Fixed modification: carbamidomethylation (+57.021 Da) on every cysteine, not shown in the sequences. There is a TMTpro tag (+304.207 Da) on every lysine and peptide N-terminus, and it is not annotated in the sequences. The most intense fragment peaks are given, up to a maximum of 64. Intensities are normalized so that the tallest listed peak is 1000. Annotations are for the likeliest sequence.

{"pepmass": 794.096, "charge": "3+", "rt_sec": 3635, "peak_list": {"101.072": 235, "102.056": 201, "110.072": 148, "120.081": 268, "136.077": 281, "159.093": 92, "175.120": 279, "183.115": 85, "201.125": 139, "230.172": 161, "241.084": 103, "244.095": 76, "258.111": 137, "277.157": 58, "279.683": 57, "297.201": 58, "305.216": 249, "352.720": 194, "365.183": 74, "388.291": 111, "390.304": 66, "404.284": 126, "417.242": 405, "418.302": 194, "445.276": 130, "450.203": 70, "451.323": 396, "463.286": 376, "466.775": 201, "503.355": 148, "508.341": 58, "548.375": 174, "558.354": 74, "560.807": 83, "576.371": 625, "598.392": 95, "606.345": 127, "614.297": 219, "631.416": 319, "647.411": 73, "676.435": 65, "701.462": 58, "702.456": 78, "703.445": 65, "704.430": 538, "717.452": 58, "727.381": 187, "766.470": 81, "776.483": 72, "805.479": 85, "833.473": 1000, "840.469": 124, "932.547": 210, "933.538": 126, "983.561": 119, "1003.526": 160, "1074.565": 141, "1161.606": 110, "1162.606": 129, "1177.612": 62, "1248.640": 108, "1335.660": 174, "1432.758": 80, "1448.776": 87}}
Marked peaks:
101.07 imm(Q)
102.06 imm(E)
120.08 imm(F)
136.08 imm(Y)
175.12 y1+
183.12 internal SL-H2O
201.13 internal SL
258.11 internal QE
277.16 internal YL
305.22 cleaved tag
445.28 b2-H2O+
450.20 y3-NH3+
463.29 b2+
548.38 a3+
558.35 b3-H2O+
576.37 b3+
614.30 y4+
676.44 a4+
704.43 b4+
727.38 y5+
805.48 a5+
833.47 b5+
840.47 y6+
932.55 b6+
1003.53 y7+
1074.57 y8+
1161.61 y9+
1162.61 y9+ iso1
1248.64 y10+
1335.66 y11+
Ranked matches:
  ASLQEVLSSSAYLLFYER - 0.99
Modifications: only the fixed ones
Formula: C103[13C]7H171N23[15N]2O33
Explained intensity: 61%
From protein: Ubiquitin carboxyl-terminal hydrolase 30 (Usp30, Q3UN04)
Position in protein: 484-501
Residues whose order the peaks leave open: A1-S2, F15-E17

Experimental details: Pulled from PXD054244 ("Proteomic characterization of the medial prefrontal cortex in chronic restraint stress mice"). organism=Mus musculus. Proteolysis: trypsin. The instrument in this experiment was Orbitrap Fusion Lumos.